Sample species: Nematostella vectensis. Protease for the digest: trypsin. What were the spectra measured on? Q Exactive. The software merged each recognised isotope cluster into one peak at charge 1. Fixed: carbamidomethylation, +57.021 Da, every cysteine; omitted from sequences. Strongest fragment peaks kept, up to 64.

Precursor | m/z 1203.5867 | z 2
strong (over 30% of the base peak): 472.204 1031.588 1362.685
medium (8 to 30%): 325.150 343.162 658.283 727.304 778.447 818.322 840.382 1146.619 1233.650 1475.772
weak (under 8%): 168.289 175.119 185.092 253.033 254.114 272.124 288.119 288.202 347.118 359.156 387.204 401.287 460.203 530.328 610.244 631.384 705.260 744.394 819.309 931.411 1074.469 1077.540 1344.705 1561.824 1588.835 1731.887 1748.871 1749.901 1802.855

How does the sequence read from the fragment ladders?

The precursor at m/z 1203.5867, charge 2+, has a neutral mass of 2405.159 Da.

Take water plus a proton (19.018) as the start and read the y series from the C-terminus:
y1 175.119: +156.101 = R
y2 288.202: +113.083 = L/I
y3 401.287: +113.085 = L/I
y4 530.328: +129.041 = E
y5 631.384: +101.056 = T
y6 778.447: +147.063 = F
y? 1031.588: +253.141 = tentatively P + R, order unknown
y? 1146.619: +115.031 = D
y? 1233.650: +87.031 = S
y? 1362.685: +129.035 = E
y? 1475.772: +113.087 = L/I
y? 1748.871: +273.099 = tentatively C(+57.02) + L/I, or S + W, order unknown
From the last y ion to the whole peptide (MH+): 657.30 = residues left unassigned

Take a proton (1.007) as the start and read the b series from the N-terminus:
b2 185.092: +184.085 = tentatively P + S, order unknown
b3 272.124: +87.032 = S
b4 343.162: +71.038 = A
b5 472.204: +129.042 = E
b6 658.283: +186.079 = W
b7 818.322: +160.039 = C(+57.02)
b8 931.411: +113.089 = L/I

What the steps support is <184.085>SAEWCLLESD<253.141>FTELLR; they leave the rest open. Read L as L or I.

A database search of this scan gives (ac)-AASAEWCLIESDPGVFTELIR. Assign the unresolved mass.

Gap 184.085 -> (ac)-AA (184.085)
Gap 253.141 -> PGV (253.143)
The whole peptide comes to 2405.157 Da, against 2405.159 measured.

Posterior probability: 99%
Ions assigned: y1 at 175.12, y2 at 288.20, y3 at 401.29, y4 at 530.33, y5 at 631.38, y6 at 778.45, y9 at 1031.59, y10 at 1146.62, y11 at 1233.65, y12 at 1362.69, y13 at 1475.77, y14 at 1588.84, y15 at 1748.87, b2 at 185.09, b3 at 272.12, b4 at 343.16, b5 at 472.20, b6 at 658.28, b7 at 818.32, b8 at 931.41, y15-NH3 at 1731.89, b3-H2O at 254.11, b4-H2O at 325.15, internal SAE at 288.12, internal WC at 347.12, internal ASAE at 359.16, internal CLI at 387.20, internal WCL at 460.20